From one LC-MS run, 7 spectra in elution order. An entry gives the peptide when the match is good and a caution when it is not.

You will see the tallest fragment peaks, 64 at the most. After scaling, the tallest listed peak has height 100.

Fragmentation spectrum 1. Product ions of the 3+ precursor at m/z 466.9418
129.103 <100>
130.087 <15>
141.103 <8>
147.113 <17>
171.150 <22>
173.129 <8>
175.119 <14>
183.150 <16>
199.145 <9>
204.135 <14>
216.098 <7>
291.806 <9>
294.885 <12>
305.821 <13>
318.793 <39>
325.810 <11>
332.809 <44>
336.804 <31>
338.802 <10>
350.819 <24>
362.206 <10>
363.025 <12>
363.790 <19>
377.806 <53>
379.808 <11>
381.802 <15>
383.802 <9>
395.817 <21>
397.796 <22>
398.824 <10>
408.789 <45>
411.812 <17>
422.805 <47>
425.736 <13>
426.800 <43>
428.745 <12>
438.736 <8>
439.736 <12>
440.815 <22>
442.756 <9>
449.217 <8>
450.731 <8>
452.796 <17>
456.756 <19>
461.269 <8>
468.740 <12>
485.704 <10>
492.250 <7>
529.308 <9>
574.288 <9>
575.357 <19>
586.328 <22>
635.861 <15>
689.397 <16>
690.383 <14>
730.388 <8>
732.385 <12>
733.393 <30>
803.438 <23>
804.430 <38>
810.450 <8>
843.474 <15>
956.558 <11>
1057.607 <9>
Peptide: not identified
Measured neutral mass: 1397.804 Da

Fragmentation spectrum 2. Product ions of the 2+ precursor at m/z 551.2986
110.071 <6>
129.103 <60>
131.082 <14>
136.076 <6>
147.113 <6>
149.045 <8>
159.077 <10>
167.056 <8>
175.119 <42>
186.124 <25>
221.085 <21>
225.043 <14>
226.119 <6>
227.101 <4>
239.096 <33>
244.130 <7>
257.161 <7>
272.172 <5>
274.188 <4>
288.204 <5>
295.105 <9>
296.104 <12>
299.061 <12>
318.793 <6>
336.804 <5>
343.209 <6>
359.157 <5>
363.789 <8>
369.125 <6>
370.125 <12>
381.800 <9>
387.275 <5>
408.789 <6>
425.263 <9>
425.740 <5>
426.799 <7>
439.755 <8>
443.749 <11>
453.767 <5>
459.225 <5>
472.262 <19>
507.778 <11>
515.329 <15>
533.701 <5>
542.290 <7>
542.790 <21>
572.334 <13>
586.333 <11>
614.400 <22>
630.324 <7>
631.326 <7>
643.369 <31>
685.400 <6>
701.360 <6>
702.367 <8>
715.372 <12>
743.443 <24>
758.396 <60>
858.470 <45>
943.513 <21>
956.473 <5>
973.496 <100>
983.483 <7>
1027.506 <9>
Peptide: KDDEVQIVR
Conf.: 90%
Molecular formula: C46H80N14O17
Matched intensity: 35%
Cleavages seen: 8 of 8
Measured neutral mass: 1100.583 Da
Peak assignments:
110.071 <6> ?
129.103 <60> ?
131.082 <14> ?
136.076 <6> ?
147.113 <6> ?
149.045 <8> ?
159.077 <10> ?
167.056 <8> ?
175.119 <42> y1
186.124 <25> ?
221.085 <21> ?
225.043 <14> ?
226.119 <6> b2-H2O
227.101 <4> b2-NH3
239.096 <33> ?
244.130 <7> b2
257.161 <7> y2-NH3
272.172 <5> ?
274.188 <4> y2
288.204 <5> ?
295.105 <9> ?
296.104 <12> ?
299.061 <12> ?
318.793 <6> ?
336.804 <5> ?
343.209 <6> ?
359.157 <5> b3
363.789 <8> ?
369.125 <6> ?
370.125 <12> ?
381.800 <9> ?
387.275 <5> y3
408.789 <6> ?
425.263 <9> ?
425.740 <5> ?
426.799 <7> ?
439.755 <8> ?
443.749 <11> ?
453.767 <5> ?
459.225 <5> ?
472.262 <19> ?
507.778 <11> ?
515.329 <15> y4
533.701 <5> ?
542.290 <7> precursor-H2O++
542.790 <21> precursor-NH3++
572.334 <13> ?
586.333 <11> ?
614.400 <22> y5
630.324 <7> ?
631.326 <7> ?
643.369 <31> ?
685.400 <6> ?
701.360 <6> ?
702.367 <8> ?
715.372 <12> ?
743.443 <24> y6
758.396 <60> ?
858.470 <45> y7
943.513 <21> ?
956.473 <5> y8-NH3
973.496 <100> y8
983.483 <7> ?
1027.506 <9> ?

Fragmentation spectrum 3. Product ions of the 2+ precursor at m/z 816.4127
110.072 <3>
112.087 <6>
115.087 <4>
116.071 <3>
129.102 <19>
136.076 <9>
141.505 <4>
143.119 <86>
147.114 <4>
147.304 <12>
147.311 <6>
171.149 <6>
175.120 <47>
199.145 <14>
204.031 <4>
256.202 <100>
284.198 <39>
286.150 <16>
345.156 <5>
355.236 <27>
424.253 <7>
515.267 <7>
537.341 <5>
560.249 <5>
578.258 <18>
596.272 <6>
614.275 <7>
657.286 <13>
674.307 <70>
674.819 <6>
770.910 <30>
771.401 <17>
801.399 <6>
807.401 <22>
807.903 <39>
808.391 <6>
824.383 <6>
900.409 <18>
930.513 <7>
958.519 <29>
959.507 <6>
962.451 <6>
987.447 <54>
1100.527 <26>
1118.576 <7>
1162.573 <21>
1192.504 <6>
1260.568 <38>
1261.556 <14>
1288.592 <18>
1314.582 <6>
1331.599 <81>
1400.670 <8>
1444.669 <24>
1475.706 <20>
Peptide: [Carbamidomethyl]-LLAC[Carbamidomethyl]ISSRPGQC[Carbamidomethyl]GR
Conf.: 35%
Measured neutral mass: 1630.811 Da
Peak assignments:
110.072 <3> ?
112.087 <6> R-NH3 immonium
115.087 <4> ?
116.071 <3> ?
129.102 <19> ?
136.076 <9> ?
141.505 <4> ?
143.119 <86> a1
147.114 <4> ?
147.304 <12> ?
147.311 <6> ?
171.149 <6> ?
175.120 <47> y1
199.145 <14> ?
204.031 <4> ?
256.202 <100> a2
284.198 <39> b2
286.150 <16> ?
345.156 <5> ?
355.236 <27> b3
424.253 <7> ?
515.267 <7> b4
537.341 <5> ?
560.249 <5> ?
578.258 <18> ?
596.272 <6> ?
614.275 <7> ?
657.286 <13> y6-NH3
674.307 <70> y6
674.819 <6> y12++
770.910 <30> ?
771.401 <17> ?
801.399 <6> ?
807.401 <22> precursor-H2O++
807.903 <39> precursor-NH3++
808.391 <6> ?
824.383 <6> ?
900.409 <18> y8-NH3
930.513 <7> ?
958.519 <29> b8
959.507 <6> ?
962.451 <6> ?
987.447 <54> y9-NH3
1100.527 <26> y10-NH3
1118.576 <7> ?
1162.573 <21> ?
1192.504 <6> ?
1260.568 <38> y11-NH3
1261.556 <14> ?
1288.592 <18> ?
1314.582 <6> ?
1331.599 <81> y12-NH3
1400.670 <8> ?
1444.669 <24> ?
1475.706 <20> ?

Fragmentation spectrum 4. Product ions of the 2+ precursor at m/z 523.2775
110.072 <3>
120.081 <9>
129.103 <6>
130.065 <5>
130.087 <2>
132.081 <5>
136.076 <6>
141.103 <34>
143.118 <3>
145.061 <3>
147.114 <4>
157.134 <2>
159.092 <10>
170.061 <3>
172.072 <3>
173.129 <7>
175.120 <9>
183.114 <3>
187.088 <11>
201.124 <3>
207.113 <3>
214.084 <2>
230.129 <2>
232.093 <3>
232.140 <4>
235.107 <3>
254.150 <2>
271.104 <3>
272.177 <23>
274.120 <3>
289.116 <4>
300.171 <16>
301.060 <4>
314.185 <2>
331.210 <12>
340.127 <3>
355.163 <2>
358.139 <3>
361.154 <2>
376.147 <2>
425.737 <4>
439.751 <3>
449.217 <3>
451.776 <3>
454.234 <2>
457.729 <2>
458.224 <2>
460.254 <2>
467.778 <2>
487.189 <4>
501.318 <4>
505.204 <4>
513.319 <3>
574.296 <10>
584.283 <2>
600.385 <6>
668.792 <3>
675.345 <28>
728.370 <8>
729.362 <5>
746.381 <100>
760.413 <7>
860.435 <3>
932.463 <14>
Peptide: not identified
Measured neutral mass: 1044.540 Da

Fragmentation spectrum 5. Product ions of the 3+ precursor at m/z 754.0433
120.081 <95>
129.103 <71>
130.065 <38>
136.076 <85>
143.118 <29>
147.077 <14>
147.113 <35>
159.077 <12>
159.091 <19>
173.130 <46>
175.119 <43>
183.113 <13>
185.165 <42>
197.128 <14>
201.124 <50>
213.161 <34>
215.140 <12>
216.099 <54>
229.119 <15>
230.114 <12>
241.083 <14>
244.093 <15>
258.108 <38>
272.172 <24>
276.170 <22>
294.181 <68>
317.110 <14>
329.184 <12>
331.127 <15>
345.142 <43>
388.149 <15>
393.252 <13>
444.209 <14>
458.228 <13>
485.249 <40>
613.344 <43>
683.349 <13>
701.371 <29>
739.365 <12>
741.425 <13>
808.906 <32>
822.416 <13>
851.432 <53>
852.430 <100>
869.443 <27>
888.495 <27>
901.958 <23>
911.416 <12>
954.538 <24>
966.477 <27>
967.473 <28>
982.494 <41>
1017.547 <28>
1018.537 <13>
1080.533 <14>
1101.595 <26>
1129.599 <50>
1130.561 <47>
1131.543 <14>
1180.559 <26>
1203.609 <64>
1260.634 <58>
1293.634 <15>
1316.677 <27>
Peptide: ISQEVSGDALGE[Carbamidomethyl]EFKGYVFK
Conf.: 25%
Could also be: LSQEVSGDALGE[Carbamidomethyl]EFKGYVFK, probability 25%; ISQEVSGD[Carbamidomethyl]ALGEEFKGYVFK, probability 20%
Measured neutral mass: 2259.108 Da
Peak assignments for the leading candidate:
120.081 <95> F immonium
129.103 <71> y1-H2O
130.065 <38> ?
136.076 <85> Y immonium
143.118 <29> ?
147.077 <14> ?
147.113 <35> y1
159.077 <12> ?
159.091 <19> ?
173.130 <46> a2
175.119 <43> ?
183.113 <13> b2-H2O
185.165 <42> ?
197.128 <14> y3++
201.124 <50> b2
213.161 <34> ?
215.140 <12> ?
216.099 <54> int(SQ)
229.119 <15> int(EV)
230.114 <12> int(QE-CO)
241.083 <14> ?
244.093 <15> int(GE[Carbamidomethyl])
258.108 <38> int(QE)
272.172 <24> ?
276.170 <22> y2-H2O
294.181 <68> y2
317.110 <14> ?
329.184 <12> b3
331.127 <15> int(SGDA)
345.142 <43> int(SQE)
388.149 <15> ?
393.252 <13> y3
444.209 <14> int(SQEV)
458.228 <13> b4
485.249 <40> ?
613.344 <43> y5
683.349 <13> b7-H2O
701.371 <29> ?
739.365 <12> ?
741.425 <13> y6
808.906 <32> y14++
822.416 <13> ?
851.432 <53> ?
852.430 <100> y15++
869.443 <27> ?
888.495 <27> y7
901.958 <23> y16++
911.416 <12> ?
954.538 <24> ?
966.477 <27> y17++
967.473 <28> ?
982.494 <41> b10-H2O
1017.547 <28> y8
1018.537 <13> ?
1080.533 <14> ?
1101.595 <26> ?
1129.599 <50> ?
1130.561 <47> precursor++
1131.543 <14> ?
1180.559 <26> ?
1203.609 <64> y9
1260.634 <58> y10
1293.634 <15> ?
1316.677 <27> ?

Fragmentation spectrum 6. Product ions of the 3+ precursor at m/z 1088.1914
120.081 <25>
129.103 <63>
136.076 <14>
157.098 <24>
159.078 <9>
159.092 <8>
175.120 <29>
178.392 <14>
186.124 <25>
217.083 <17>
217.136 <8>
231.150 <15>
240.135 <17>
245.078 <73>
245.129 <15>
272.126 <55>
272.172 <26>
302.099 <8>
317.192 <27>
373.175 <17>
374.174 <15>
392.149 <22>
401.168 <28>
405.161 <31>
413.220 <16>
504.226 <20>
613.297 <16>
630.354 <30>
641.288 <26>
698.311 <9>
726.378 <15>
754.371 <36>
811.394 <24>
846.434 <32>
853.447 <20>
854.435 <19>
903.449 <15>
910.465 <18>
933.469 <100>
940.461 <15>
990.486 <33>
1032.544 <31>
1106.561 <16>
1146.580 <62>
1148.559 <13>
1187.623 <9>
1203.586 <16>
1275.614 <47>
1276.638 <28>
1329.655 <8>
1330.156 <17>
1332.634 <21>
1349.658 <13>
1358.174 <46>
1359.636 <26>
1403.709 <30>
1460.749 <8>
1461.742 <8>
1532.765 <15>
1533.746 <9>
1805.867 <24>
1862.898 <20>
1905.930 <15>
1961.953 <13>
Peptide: no confident match
Measured neutral mass: 3261.552 Da

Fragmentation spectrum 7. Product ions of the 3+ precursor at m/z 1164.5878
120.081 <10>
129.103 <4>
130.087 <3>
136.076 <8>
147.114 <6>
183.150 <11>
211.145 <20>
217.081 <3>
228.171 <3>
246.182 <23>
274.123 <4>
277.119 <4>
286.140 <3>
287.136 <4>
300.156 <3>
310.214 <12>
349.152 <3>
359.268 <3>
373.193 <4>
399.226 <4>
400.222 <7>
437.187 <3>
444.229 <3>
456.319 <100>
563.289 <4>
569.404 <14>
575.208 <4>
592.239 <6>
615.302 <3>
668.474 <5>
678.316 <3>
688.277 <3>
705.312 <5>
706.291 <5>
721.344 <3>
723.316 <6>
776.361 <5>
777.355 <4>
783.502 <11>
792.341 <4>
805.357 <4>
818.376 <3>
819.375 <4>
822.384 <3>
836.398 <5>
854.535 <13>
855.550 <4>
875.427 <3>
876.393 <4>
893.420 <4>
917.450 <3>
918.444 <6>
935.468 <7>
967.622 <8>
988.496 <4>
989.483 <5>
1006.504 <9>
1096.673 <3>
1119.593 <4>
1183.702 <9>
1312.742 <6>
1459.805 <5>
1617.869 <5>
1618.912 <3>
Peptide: LTNAYC[Carbamidomethyl]LVAIGGSEN[Deamidated]FYSAFESELADVIPIVK
Conf.: 60%
Could also be: LTNAYC[Carbamidomethyl]LVAIGGSENFYSAFESELADVIPIVK at M+1, probability 30%
Protein match: Eukaryotic translation initiation factor 6-2 (EIF6-2, Q9M060)
Location: 19-50
Measured neutral mass: 3490.742 Da
Peak assignments for the leading candidate:
120.081 <10> F immonium
129.103 <4> y1-H2O
130.087 <3> y1-NH3
136.076 <8> Y immonium
147.114 <6> y1
183.150 <11> int(IP-CO)
211.145 <20> int(IP)
217.081 <3> int(SE)
228.171 <3> y2-H2O
246.182 <23> y2
274.123 <4> int(C[Carbamidomethyl]L)
277.119 <4> int(FE)
286.140 <3> int(ADV)
287.136 <4> int(TNA)
300.156 <3> int(LAD)
310.214 <12> int(VIP)
349.152 <3> int(NAY)
359.268 <3> y3
373.193 <4> int(C[Carbamidomethyl]LV)
399.226 <4> int(LADV)
400.222 <7> b4
437.187 <3> int(YC[Carbamidomethyl]L)
444.229 <3> int(C[Carbamidomethyl]LVA)
456.319 <100> y4
563.289 <4> b5
569.404 <14> y5
575.208 <4> ?
592.239 <6> ?
615.302 <3> ?
668.474 <5> y6
678.316 <3> ?
688.277 <3> ?
705.312 <5> b6-H2O
706.291 <5> b6-NH3
721.344 <3> ?
723.316 <6> b6
776.361 <5> ?
777.355 <4> ?
783.502 <11> y7
792.341 <4> ?
805.357 <4> ?
818.376 <3> ?
819.375 <4> b7-NH3
822.384 <3> ?
836.398 <5> b7
854.535 <13> y8
855.550 <4> ?
875.427 <3> ?
876.393 <4> ?
893.420 <4> ?
917.450 <3> b8-H2O
918.444 <6> b8-NH3
935.468 <7> b8
967.622 <8> y9
988.496 <4> b9-H2O
989.483 <5> b9-NH3
1006.504 <9> b9
1096.673 <3> y10
1119.593 <4> b10
1183.702 <9> y11
1312.742 <6> y12
1459.805 <5> y13
1617.869 <5> y15
1618.912 <3> ?

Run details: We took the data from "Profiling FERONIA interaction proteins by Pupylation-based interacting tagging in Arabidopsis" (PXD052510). The biological material was derived from Arabidopsis thaliana. The study profiles proteins interacting with the receptor kinase FERONIA in Arabidopsis using pupylation-based proximity tagging (PUP-IT) with FLAG-PupE enrichment. Protoplasts transiently expressing FER-PafA (or PafA alone) and seedlings or flowers of an estradiol-inducible PUP-IT FER transgenic line (estradiol versus DMSO) were analysed in triplicate. Anti-FLAG immunoprecipitation of pupylated proteins, SDS-PAGE, in-gel trypsin digestion, C18 tip cleanup; Easy-nLC 1200 C18 42-min gradient, Orbitrap Fusion Lumos DDA, label-free quantification in Proteome Discoverer 2.2. The sample: strain: Col-0; extract: anti-FLAG immunoprecipitation of pupylated proteins. The protease used was trypsin. Measured on Orbitrap Fusion Lumos (HCD).